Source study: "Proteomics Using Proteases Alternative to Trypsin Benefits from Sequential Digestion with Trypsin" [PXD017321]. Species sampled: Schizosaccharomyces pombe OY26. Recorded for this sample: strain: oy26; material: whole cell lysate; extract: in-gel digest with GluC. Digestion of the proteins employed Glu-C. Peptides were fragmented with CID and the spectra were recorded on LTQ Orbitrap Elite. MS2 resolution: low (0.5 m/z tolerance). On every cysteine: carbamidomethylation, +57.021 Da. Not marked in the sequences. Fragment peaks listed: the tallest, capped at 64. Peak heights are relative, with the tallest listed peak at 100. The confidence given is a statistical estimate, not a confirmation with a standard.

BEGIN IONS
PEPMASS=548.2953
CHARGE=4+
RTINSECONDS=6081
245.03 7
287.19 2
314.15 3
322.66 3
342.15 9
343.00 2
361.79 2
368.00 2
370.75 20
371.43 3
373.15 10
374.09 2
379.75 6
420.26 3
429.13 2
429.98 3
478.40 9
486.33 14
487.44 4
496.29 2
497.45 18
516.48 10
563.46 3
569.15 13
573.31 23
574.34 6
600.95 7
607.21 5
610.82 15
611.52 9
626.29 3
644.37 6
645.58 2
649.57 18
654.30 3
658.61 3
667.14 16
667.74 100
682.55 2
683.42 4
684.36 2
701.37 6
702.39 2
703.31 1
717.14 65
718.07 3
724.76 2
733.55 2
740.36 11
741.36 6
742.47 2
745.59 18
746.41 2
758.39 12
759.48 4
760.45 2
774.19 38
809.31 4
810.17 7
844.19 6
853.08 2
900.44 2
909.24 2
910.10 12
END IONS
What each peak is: 245.03: y2 +PE, 373.15: y3 +K, 486.33: y4 +L, 573.31: y5 +S, 287.19: y5^2+, 644.37: y6 +A, 322.66: y6^2+, 701.37: y7 +G, 758.39: y8 +G, 379.75: y8^2+, 610.82: b10^2+, 667.74: b11^2+ +L, 717.14: b12^2+ +V, 478.40: b12^3+, 745.59: b13^2+ +G, 497.45: b13^3+, 774.19: b14^2+ +G, 516.48: b14^3+, 853.08: b16^2+ +AS, 569.15: b16^3+, 649.57: b18^3+ +LK, 683.42: y7-H2O, 740.36: y8-H2O, 374.09: y3 M+1, 487.44: y4 M+1, 574.34: y5 M+1, 702.39: y7 M+1
First choice: FLKFHDIDGFLVGGASLKPE
Match confidence: almost certain
Elemental formula: C104H156N24O28
Precursor error: +0.0 ppm
Cleavages seen: 9 of 19
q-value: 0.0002
From protein: Triosephosphate isomerase (tpi1, P07669)
Protein's organism: Schizosaccharomyces pombe
Precursor neutral mass: 2189.152 Da
Order not shown by the fragments: F1-F10, P19-E20